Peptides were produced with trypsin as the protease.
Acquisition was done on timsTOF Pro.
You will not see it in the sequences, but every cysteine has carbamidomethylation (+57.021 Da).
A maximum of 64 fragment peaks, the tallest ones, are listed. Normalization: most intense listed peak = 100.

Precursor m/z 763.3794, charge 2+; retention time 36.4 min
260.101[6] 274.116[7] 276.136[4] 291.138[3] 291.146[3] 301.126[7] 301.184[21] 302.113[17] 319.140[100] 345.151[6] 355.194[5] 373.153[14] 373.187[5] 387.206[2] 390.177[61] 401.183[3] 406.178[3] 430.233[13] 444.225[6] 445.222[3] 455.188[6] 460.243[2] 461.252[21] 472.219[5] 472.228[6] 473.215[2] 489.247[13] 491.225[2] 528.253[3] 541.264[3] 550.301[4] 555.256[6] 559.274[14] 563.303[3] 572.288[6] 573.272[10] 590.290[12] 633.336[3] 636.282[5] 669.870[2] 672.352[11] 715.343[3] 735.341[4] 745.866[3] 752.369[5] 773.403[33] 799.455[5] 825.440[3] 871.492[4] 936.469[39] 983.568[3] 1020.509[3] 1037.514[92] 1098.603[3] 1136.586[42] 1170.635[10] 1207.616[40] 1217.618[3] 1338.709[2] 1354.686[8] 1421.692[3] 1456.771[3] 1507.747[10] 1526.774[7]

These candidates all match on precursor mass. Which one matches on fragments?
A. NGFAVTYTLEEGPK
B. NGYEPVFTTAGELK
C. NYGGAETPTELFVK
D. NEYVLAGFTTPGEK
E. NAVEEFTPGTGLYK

NGFAVTYTLEEGPK, candidate A. Matched b and y ions by option: 15 for A, 1 for B, 0 for C, 1 for D and 0 for E.

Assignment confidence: almost certain, 99%
Marked peaks: int GFA at 276.136, a3 at 291.146, b3-H2O at 301.126, y3 at 301.184, b3-NH3 at 302.113, b3 at 319.140, b4-NH3 at 373.153, y7^2+ at 387.206, b4 at 390.177, y4 at 430.233, a5 at 461.252, b5-NH3 at 472.219, b5 at 489.247, y5-H2O at 541.264, y5 at 559.274, b6-H2O at 572.288, b6-NH3 at 573.272, b6 at 590.290, y6 at 672.352, b7-H2O at 735.341, y7 at 773.403, y8 at 936.469, y9 at 1037.514, y10 at 1136.586, y11 at 1207.616, y12 at 1354.686